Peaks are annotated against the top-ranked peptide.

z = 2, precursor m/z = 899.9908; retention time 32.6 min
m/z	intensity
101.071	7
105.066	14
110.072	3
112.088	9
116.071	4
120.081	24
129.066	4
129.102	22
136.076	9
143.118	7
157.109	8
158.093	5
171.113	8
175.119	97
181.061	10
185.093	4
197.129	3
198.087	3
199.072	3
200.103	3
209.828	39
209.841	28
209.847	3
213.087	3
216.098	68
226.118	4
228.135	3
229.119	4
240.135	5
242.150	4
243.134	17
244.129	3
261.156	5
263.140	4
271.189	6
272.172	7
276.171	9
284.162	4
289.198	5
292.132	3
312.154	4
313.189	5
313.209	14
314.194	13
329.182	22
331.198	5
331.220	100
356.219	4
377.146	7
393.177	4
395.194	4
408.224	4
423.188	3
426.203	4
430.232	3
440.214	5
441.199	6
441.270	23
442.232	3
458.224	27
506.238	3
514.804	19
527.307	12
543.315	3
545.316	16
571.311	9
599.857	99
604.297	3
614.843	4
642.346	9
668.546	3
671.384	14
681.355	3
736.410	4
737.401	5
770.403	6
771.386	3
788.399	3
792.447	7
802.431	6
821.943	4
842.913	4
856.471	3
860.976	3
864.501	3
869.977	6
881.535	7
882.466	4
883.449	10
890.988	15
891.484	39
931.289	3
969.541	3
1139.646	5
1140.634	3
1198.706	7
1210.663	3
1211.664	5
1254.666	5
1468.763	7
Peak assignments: y1 = 175.119, y2 = 331.220, y4 = 545.316, y6 = 788.399, y10++ = 614.843, y11++ = 671.384, y13++ = 792.447, y14++ = 856.471, b2 = 216.098, b3 = 329.182, b4 = 458.224, b5 = 571.311, b6 = 642.346, b7 = 770.403, b10 = 1139.646, b11 = 1254.666, b13 = 1468.763, y1-H2O = 157.109, y1-NH3 = 158.093, y2-H2O = 313.209, y2-NH3 = 314.194, y4-H2O = 527.307, y10-H2O = 1210.663, b2-H2O = 198.087, b2-NH3 = 199.072, b3-NH3 = 312.154, b4-H2O = 440.214, b4-NH3 = 441.199, a4 = 430.232, a5 = 543.315, precursor-H2O++ = 890.988, precursor-NH3++ = 891.484, int(AQ) = 200.103, int(QL) = 242.150, int(LE) = 243.134, int(IAQ) = 313.189, int(LEI) = 356.219, int(EIAQ) = 442.232, imm Q = 101.071, imm R-NH3 = 112.088
Proposed peptide: SQLEIAQLKQDVDRR
Match confidence: 99%
Modified residues: none
Precursor error: -1.5 ppm
Intensity explained: 54%
Cleavages seen: 12 of 14
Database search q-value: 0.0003
Measured neutral mass: 1797.967 Da
Residues whose order the peaks leave open: L8-K9, V12-D13

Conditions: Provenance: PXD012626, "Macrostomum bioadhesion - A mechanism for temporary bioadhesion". Source organism: Macrostomum lignano. Experimental condition: strain: DV1. The proteins underwent trypsin digestion. MS instrument: Q Exactive | fragmentation: HCD.